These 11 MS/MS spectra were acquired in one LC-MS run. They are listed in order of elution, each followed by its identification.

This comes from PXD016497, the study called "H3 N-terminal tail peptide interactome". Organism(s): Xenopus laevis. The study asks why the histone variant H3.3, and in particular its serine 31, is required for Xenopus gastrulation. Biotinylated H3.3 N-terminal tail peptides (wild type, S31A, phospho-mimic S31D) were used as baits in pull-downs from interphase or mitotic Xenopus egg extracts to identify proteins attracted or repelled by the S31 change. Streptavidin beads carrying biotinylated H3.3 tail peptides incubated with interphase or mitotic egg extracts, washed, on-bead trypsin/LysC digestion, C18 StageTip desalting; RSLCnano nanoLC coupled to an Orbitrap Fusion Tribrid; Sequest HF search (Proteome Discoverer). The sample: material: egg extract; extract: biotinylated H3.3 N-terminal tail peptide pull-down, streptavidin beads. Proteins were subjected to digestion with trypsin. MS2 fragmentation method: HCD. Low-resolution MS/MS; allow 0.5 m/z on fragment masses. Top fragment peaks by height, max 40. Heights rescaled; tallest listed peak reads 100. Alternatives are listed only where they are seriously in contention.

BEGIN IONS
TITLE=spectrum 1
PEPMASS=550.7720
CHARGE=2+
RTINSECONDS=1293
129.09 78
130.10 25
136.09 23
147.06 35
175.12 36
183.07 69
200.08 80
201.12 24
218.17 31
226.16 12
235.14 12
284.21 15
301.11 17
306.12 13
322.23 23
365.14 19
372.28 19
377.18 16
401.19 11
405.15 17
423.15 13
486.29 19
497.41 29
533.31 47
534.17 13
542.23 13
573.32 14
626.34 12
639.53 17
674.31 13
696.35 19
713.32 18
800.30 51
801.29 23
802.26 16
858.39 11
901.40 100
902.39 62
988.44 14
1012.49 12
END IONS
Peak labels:
147.06: y1
218.17: y2
365.14: y3
626.34: y5
713.32: y6
800.30: y7
401.19: y7 2+
901.40: y8
200.08: b2
301.11: b3
129.09: y1-H2O
696.35: y6-NH3
1012.49: y9-NH3
183.07: b2-NH3
284.21: b3-NH3
801.29: y7 isotope
902.39: y8 isotope
Best match: AQTSSNFFAK
ID confidence: 0.99
Modified residues: none; Theoretical neutral mass: 1099.5298 Da; Order not shown by the fragments: A1-Q2, N6-F7

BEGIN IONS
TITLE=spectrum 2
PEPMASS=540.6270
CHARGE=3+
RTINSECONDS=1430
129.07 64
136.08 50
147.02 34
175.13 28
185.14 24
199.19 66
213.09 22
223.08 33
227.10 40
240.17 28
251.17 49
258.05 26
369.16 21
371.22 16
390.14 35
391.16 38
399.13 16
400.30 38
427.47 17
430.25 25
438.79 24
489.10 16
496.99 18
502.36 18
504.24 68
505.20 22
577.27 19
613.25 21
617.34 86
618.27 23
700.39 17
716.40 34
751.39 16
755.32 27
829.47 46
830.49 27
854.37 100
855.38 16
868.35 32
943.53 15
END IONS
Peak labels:
175.13: y1
391.16: y3
504.24: y4
617.34: y5
716.40: y6
371.22: b6 2+
502.36: b8 2+
240.17: b2-H2O
369.16: b3-NH3
258.05: b2 or b4 2+
136.08: imm. Y
505.20: y4 isotope
618.27: y5 isotope
Best match: KEKEPEYVLLSER
ID confidence: 0.99
Modified residues: none; Theoretical neutral mass: 1618.8566 Da; Order not shown by the fragments: K1-E6, S11-E12

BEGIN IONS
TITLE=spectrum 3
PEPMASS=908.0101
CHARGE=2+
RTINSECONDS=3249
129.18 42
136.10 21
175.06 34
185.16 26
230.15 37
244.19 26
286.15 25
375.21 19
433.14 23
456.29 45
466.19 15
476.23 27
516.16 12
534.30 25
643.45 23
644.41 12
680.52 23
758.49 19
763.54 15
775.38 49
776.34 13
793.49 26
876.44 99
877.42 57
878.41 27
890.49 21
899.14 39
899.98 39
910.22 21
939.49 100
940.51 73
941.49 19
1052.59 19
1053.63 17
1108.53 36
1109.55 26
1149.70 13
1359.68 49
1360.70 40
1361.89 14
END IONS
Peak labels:
175.06: y1
466.19: y3
763.54: y6
876.44: y7
1359.68: y12
680.52: y12 2+
758.49: y13 2+
456.29: b4
939.49: b9
1052.59: b10
1149.70: b11
286.15: y2-NH3
185.16: a2
899.14: prec-H2O 2+
899.98: prec-NH3 2+
136.10: imm. Y
877.42: y7 isotope
940.51: b9 isotope
1360.70: y12 isotope
Best match: VLSRPLASDLPSLYQR
ID confidence: 0.90
Modified residues: none; Theoretical neutral mass: 1814.0050 Da; Order not shown by the fragments: V1-S3, P5-D9, S12-L13, Y14-Q15

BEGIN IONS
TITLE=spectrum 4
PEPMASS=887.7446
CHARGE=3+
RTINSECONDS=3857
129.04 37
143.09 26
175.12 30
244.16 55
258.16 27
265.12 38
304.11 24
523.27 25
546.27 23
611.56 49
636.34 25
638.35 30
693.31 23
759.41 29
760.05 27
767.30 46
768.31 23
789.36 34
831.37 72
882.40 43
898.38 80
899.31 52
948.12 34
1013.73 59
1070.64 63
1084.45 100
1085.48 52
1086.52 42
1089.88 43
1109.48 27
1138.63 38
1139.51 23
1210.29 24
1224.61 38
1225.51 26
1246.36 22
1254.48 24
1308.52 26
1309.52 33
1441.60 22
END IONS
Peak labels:
175.12: y1
638.35: y5
767.30: y6
898.38: y7
1084.45: y8
1308.52: y10
1013.73: y16 2+
1138.63: y18 2+
759.41: y18 3+
1246.36: y21 2+
831.37: y21 3+
258.16: b3
523.27: b6
636.34: b7
1254.48: b12
789.36: b15 2+
143.09: a2
948.12: y15 2+ or b17 2+
768.31: y6 isotope
899.31: y7 isotope
1085.48: y8 isotope
Best match: GLSGAHLMEQTEVSHWMEFSQTR
ID confidence: 0.99
Modified residues: none; Theoretical neutral mass: 2660.2112 Da; Order not shown by the fragments: G1-L2, G4-A5, M8-E12, S14-H15, F19-T22

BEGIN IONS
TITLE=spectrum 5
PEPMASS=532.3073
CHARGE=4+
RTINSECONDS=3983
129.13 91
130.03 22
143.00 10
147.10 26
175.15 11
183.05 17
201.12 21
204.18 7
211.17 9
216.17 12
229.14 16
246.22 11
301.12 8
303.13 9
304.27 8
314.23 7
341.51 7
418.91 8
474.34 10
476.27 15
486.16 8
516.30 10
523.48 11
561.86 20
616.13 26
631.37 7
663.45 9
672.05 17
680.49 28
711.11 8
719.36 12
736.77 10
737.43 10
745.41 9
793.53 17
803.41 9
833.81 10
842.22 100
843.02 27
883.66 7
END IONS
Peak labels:
147.10: y1
246.22: y2
474.34: y4
616.13: y11 2+
680.49: y12 2+
736.77: y13 2+
793.53: y14 2+
842.22: y15 2+
561.86: y15 3+
229.14: b2
129.13: y1-H2O
211.17: b2-H2O
201.12: a2
Best match: IDSKPLLEGTTLRVEDLVK
ID confidence: 0.99
Modified residues: none; Theoretical neutral mass: 2125.1994 Da; Order not shown by the fragments: I1-D2, S3-K4, G9-E15, D16-L17

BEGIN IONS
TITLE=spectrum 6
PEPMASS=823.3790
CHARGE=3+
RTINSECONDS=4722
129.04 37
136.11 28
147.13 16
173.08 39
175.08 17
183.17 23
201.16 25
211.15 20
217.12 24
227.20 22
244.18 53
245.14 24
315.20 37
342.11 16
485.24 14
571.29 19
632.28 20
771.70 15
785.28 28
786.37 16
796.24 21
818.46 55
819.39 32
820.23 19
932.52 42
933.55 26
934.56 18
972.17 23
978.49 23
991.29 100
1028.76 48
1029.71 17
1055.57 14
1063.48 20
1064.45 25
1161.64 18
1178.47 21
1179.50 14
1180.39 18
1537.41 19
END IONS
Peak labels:
147.13: y1
244.18: y2
315.20: y3
485.24: y5
632.28: y6
818.46: y8
201.16: b2
785.28: b7
932.52: b8
1063.48: b9
1178.47: b10
129.04: y1-H2O
227.20: y2-NH3
183.17: b2-H2O
173.08: a2
1161.64: y11 or b21 2+
786.37: b7 isotope
819.39: y8 isotope
933.55: b8 isotope
1179.50: b10 isotope
Best match: TVSRPEDFMDEDDLGEFGIAPK
ID confidence: 0.99
Modified residues: none; Theoretical neutral mass: 2467.1213 Da; Order not shown by the fragments: T1-V2, S3-D7, E11-L14, G15-E16, G18-I19

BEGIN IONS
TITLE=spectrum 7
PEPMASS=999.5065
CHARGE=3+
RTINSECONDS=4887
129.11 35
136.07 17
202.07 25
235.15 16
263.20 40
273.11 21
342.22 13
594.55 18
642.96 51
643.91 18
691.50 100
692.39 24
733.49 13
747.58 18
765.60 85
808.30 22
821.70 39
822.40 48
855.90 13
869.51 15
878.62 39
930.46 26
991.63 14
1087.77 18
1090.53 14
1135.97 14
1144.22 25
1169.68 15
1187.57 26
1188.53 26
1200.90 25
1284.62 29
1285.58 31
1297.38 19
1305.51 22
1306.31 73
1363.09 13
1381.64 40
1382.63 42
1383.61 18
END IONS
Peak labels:
1090.53: y9
1187.57: y10
1284.62: y11
642.96: y11 2+
1381.64: y12
691.50: y12 2+
1087.77: y20 2+
1144.22: y21 2+
1200.90: y22 2+
1305.51: y24 2+
1363.09: y25 2+
202.07: b2
273.11: b3
808.30: b16 2+
1382.63: y12 isotope
Best match: NSANPLLLNSSSKDSSPPPEECLQLLSR
ID confidence: 0.90
Modified residues: none; Theoretical neutral mass: 2995.4921 Da; Order not shown by the fragments: N1-S2, P5-L6, N9-S16, E20-R28

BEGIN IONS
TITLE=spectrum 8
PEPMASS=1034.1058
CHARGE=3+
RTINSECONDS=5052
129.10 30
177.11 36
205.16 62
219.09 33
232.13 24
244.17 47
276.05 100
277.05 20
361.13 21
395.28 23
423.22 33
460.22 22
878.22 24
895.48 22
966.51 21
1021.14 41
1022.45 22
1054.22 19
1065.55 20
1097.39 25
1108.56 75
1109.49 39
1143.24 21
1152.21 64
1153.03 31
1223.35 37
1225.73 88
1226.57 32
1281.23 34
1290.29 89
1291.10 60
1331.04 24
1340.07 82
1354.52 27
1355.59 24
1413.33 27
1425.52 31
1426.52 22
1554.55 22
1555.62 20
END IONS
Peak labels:
232.13: y2
361.13: y3
460.22: y4
1021.14: y9
1223.35: y11
1354.52: y12
1425.52: y13
1554.55: y14
1152.21: y21 2+
1225.73: y22 2+
1290.29: y23 2+
1413.33: y25 2+
966.51: y26 3+
205.16: b2
276.05: b3
423.22: b4
1143.24: y21-H2O 2+
177.11: a2
395.28: a4
1108.56: y10 or y20 2+
1331.04: y24-NH3 2+ or y24-H2O 2+
1355.59: y12 isotope
1426.52: y13 isotope
1555.62: y14 isotope
Best match: GFAFVEFSSMEDAKEAMDSCNNTEVEGR
ID confidence: 0.99
Modified residues: none; Theoretical neutral mass: 3099.2896 Da; Order not shown by the fragments: G1-F2, S8-K14, D18-S19, C20-E24, G27-R28

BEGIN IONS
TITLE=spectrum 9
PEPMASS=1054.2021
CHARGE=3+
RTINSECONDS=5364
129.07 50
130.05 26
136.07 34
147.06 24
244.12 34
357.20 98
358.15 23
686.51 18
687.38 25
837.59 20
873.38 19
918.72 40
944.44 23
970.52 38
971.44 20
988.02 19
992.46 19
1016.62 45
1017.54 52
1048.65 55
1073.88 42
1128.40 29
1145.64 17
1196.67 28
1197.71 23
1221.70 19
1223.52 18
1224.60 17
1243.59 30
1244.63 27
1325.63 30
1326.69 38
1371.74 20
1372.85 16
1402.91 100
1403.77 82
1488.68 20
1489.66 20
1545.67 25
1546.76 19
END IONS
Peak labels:
147.06: y1
357.20: y3
687.38: y6
873.38: y7
944.44: y8
1243.59: y11
1371.74: y12
686.51: y12 2+
918.72: y16 2+
970.52: b9
1196.67: b11
1325.63: b12
1488.68: b13
1545.67: b14
1073.88: b19 2+
1402.91: b25 2+
129.07: y1-H2O
1016.62: y27 3+ or b18 2+
136.07: imm. Y
358.15: y3 isotope
971.44: b9 isotope
1197.71: b11 isotope
1244.63: y11 isotope
1372.85: y12 isotope
1489.66: b13 isotope
1546.76: b14 isotope
Best match: LGNPTRSEDLIEYGPFKDIAAWSQDPLK
ID confidence: 0.99
Modified residues: none; Theoretical neutral mass: 3159.5877 Da; Order not shown by the fragments: L1-D9, P15-F16, D18-I19, S23-D25, P26-L27

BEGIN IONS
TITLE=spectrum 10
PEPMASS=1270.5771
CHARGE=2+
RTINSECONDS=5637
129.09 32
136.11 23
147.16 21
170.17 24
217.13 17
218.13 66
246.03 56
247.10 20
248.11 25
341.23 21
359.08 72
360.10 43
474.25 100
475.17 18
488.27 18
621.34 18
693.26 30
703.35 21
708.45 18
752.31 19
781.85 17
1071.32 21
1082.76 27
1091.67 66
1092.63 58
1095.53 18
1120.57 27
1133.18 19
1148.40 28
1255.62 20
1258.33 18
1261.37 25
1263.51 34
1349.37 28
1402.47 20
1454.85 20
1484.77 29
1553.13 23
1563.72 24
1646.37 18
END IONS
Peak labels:
147.16: y1
248.11: y2
474.25: y4
621.34: y5
1071.32: y9
1563.72: y13
1091.67: y18 2+
246.03: b2
359.08: b3
129.09: y1-H2O
341.23: b3-H2O
218.13: a2
1261.37: prec-H2O 2+
475.17: y4 isotope
Best match: NMIPFDQMTFEDLHEAFPETK
ID confidence: 0.90
Modified residues: none; Theoretical neutral mass: 2539.1399 Da; Order not shown by the fragments: N1-M2, P4-M8, T9-D12, L13-A16, P18-E19

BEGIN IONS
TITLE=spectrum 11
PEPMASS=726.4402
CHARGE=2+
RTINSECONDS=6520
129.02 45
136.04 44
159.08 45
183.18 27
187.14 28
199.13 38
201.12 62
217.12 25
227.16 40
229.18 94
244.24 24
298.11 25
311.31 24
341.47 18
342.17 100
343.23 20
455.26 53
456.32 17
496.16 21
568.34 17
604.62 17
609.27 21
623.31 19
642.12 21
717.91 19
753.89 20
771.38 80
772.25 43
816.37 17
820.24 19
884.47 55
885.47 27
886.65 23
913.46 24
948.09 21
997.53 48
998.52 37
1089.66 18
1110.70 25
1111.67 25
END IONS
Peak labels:
771.38: y7
884.47: y8
997.53: y9
1110.70: y10
229.18: b2
342.17: b3
455.26: b4
568.34: b5
129.02: y1-H2O
201.12: a2
456.32: b4 isotope
772.25: y7 isotope
885.47: y8 isotope
998.52: y9 isotope
Best match: DLLLILPEAVVEK
ID confidence: 0.90
Modified residues: none; Theoretical neutral mass: 1450.8647 Da; Order not shown by the fragments: D1-L2, P7-K13